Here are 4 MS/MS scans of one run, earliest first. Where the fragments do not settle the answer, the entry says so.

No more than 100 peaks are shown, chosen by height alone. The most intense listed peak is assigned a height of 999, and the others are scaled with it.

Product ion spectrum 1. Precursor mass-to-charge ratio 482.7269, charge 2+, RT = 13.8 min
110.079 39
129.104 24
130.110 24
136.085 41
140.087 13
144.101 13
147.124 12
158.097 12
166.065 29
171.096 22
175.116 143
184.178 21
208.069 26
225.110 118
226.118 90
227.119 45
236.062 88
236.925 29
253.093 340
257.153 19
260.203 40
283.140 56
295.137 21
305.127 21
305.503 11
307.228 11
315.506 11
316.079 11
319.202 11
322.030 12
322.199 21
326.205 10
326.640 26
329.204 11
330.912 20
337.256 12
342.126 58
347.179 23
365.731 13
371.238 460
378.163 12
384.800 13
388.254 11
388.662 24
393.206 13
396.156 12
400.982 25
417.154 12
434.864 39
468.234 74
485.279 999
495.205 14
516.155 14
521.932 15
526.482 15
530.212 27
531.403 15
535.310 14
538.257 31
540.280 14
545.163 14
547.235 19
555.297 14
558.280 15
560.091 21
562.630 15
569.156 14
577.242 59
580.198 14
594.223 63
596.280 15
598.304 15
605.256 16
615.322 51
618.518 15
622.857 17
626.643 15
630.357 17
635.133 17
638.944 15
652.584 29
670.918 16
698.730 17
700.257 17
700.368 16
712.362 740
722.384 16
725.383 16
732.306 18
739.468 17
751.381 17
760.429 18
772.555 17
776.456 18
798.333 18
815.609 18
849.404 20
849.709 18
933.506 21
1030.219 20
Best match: unknown

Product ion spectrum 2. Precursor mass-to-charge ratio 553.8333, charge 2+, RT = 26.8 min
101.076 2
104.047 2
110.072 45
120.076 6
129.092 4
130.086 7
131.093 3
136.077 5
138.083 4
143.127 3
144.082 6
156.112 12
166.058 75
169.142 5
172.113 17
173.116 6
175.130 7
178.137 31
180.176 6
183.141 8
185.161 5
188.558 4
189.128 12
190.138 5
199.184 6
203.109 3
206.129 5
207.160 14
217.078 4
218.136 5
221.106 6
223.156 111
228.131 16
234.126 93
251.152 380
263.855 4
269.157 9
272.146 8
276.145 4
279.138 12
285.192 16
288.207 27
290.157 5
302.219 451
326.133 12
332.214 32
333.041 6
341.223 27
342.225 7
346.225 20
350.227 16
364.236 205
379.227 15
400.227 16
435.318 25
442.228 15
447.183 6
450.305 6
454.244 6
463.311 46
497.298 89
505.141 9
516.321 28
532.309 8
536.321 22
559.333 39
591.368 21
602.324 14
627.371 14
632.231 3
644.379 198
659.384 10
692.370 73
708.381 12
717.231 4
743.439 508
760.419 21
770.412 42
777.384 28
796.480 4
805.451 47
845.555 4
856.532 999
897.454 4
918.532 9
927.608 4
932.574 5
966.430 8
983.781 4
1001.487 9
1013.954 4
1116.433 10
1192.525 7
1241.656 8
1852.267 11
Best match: LHLVQVDLR[+14.0157] (high, 90%)
Annotated peaks: y7 at 856.532 | y6 at 743.439 | y2 at 302.219 | b2 at 251.152 | b3 at 364.236 | y5 at 644.379 | a2 at 223.156 | y8^2 at 497.298 | b7 at 805.451 | b4 at 463.311 | H immonium at 110.072 | y4 at 516.321 | internal-LVQ at 341.223 | b5 at 591.368 | b3-H2O at 346.225 | y3-NH3 at 400.227 | y2-NH3 at 285.192 | b8 at 918.532 | internal-LVQ iso1 at 342.225

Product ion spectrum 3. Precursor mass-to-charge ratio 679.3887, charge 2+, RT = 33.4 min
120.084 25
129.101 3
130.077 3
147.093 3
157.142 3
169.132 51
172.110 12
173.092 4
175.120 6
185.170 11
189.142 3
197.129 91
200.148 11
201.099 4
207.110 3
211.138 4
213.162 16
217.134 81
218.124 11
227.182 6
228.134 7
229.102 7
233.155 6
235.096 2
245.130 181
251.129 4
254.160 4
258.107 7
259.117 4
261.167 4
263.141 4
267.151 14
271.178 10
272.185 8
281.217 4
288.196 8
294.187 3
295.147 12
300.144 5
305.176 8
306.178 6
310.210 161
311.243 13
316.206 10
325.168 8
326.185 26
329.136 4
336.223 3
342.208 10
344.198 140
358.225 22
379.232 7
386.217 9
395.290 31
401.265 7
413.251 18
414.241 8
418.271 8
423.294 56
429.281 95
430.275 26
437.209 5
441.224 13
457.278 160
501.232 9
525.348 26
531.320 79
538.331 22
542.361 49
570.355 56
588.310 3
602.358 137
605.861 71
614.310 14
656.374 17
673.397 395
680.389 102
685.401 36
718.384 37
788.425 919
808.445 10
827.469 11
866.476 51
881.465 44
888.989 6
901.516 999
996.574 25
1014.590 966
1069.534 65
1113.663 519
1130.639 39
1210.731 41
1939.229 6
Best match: FPVLIDAATAAVR[+14.0157] (high, 90%)
Annotated peaks: y9 at 901.516 | y10 at 1014.590 | y8 at 788.425 | y11 at 1113.663 | y7 at 673.397 | b2 at 245.130 | internal-PVL at 310.210 | b4 at 457.278 | b3 at 344.198 | y6 at 602.358 | internal-PV at 197.129 | a2 at 217.134 | y5 at 531.320 | y12^2 at 605.861 | internal-PVLI at 423.294 | b5 at 570.355 | internal-PV-CO at 169.132 | y12 at 1210.731 | b6 at 685.401 | y4 at 430.275 | b3-H2O at 326.185 | y10-H2O at 996.574 | y4-NH3 at 413.251 | y7-NH3 at 656.374 | y1-NH3 at 172.110 | b8 at 827.469 | a3 at 316.206 | y2-NH3 at 271.178 | y3-NH3 at 342.208 | internal-DAA at 258.107 | internal-AT at 173.092

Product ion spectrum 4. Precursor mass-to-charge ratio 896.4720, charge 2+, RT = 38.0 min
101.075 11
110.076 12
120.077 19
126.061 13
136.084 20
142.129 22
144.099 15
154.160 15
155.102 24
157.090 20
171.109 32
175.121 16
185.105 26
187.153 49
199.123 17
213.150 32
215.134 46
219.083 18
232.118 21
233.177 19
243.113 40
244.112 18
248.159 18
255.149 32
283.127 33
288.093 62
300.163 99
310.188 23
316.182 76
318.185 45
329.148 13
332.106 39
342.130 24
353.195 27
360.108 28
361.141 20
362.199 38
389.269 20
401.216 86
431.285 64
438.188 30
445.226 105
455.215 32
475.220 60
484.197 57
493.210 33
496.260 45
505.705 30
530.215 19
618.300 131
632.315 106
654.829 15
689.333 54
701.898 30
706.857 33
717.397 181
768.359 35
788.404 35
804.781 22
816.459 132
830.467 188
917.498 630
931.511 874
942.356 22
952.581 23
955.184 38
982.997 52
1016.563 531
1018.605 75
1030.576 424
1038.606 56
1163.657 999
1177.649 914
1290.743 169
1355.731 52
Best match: ITDDGLFVTVVNSIE[+14.0157]R (very low, 35%)
Annotated peaks: y10 at 1177.649 | y8 at 931.511 | y9 at 1030.576 | y7 at 830.467 | y11 at 1290.743 | y2-H2O at 300.163 | b5-H2O at 484.197 | b2 at 215.134 | internal-TDD at 332.106 | F immonium at 120.077 | y1 at 175.121

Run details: The sample: organism: Acanthamoeba castellanii; material: trophozoite cells; method: SDS-PAGE gel bands, nanoESI LC-MS/MS. Cleavage enzyme: trypsin.